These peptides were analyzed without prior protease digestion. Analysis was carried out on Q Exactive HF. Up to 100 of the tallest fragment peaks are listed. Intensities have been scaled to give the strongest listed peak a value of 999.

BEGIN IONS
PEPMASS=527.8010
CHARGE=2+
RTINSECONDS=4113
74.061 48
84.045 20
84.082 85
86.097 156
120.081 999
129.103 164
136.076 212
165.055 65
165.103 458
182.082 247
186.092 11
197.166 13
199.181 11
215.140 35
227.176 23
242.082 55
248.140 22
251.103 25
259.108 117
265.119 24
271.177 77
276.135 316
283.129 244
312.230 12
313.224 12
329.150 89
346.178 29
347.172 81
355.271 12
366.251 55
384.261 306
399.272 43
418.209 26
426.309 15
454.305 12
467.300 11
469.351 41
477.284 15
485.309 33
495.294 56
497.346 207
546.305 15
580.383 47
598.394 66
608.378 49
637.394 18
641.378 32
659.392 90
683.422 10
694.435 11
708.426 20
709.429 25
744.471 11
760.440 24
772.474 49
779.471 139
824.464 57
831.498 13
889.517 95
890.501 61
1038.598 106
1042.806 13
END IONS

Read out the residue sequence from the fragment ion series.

The 2+ precursor ion, m/z 527.8010, has neutral mass 1053.587 Da.

Series: y; read from: C-terminus; start: water plus a proton (19.018):
y1 182.082: +163.064 = Y
y2 283.129: +101.047 = T
y? 637.394: +354.265 = an unread stretch
y? 708.426: +71.032 = A
y? 779.471: +71.045 = A
Beyond the last y ion, up to the whole peptide (MH+): 275.12 = a gap that could be F + Q, or K + M(+15.99)

Start at 1.007 (a proton) and follow the b series from the N-terminus:
b2 276.135: +275.128 = a gap that could be F + Q, or K + M(+15.99)
b3 347.172: +71.037 = A
b4 418.209: +71.037 = A
b5 546.305: +128.096 = K
b6 659.392: +113.087 = L/I
b7 772.474: +113.082 = L/I
The whole peptide (MH+ - H2O) lies 264.11 above the last b ion, matching a gap that could be T + Y

The steps fix [275.128]AAKLLTY, where a mass stands for residues that they leave open. L = Leu or Ile.

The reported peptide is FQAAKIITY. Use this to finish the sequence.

275.128 Da is FQ, whose residues add up to 275.127.
Calculated mass 1053.586 Da; observed 1053.587 Da.

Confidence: 99%
Peak assignments: T immonium 74.061; Q-17 immonium 84.045; K-17 immonium 84.082; L/I immonium 86.097; F immonium 120.081; Y immonium 136.076; y1 182.082; internal II-28 199.181; internal IT 215.140; internal II 227.176; a2 248.140; b2-17 259.108; y2-18 265.119; internal AAK 271.177; b2 276.135; y2 283.129; internal AKI 313.224; b3 347.172; internal KII 355.271; internal AAKI 384.261; b4 418.209; internal AKII 426.309; b5 546.305; y5 637.394; b6-18 641.378; b6 659.392; y6 708.426; b7 772.474; y7 779.471; y8-18 889.517; y8-17 890.501